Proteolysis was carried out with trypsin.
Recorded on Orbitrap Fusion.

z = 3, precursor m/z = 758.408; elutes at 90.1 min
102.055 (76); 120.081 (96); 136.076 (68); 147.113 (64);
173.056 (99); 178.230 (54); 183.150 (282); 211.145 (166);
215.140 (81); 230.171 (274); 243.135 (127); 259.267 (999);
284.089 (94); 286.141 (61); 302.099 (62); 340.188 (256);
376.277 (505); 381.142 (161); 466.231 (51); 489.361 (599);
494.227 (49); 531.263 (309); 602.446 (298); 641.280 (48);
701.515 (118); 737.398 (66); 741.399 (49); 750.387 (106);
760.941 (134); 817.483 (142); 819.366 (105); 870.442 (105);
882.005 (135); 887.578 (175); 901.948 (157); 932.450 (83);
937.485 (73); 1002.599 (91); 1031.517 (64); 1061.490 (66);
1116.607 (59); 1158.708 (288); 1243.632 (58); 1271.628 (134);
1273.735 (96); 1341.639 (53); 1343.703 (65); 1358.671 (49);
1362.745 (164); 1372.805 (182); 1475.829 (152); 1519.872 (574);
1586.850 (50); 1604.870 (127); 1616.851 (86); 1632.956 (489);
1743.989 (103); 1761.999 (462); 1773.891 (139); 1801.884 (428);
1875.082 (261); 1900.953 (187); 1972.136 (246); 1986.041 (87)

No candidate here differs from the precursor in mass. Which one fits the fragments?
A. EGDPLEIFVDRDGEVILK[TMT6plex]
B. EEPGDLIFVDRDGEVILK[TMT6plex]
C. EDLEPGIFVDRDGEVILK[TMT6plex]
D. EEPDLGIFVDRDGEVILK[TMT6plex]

The answer is A, EGDPLEIFVDRDGEVILK[TMT6plex]. The b and y ions that match come to 17 for A, 13 for B, 13 for C and 13 for D.

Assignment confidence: very strong
Ion assignments: 102.055 a1, 120.081 imm(F), 173.056 int(GD), 183.150 int(PL-CO), 211.145 int(PL), 215.140 int(LE-CO), 230.171 tag ion, 243.135 int(LE), 284.089 b3-H2O, 286.141 int(GEV), 302.099 b3, 340.188 int(PLE), 376.277 y1, 381.142 b4-H2O, 489.361 y2, 494.227 b5-H2O, 602.446 y3, 641.280 b6, 701.515 y4, 887.578 y6, 1002.599 y7, 1158.708 y8, 1243.632 a11, 1271.628 b11, 1273.735 y9, 1372.805 y10, 1519.872 y11, 1632.956 y12, 1743.989 y13-H2O, 1761.999 y13, 1875.082 y14, 1972.136 y15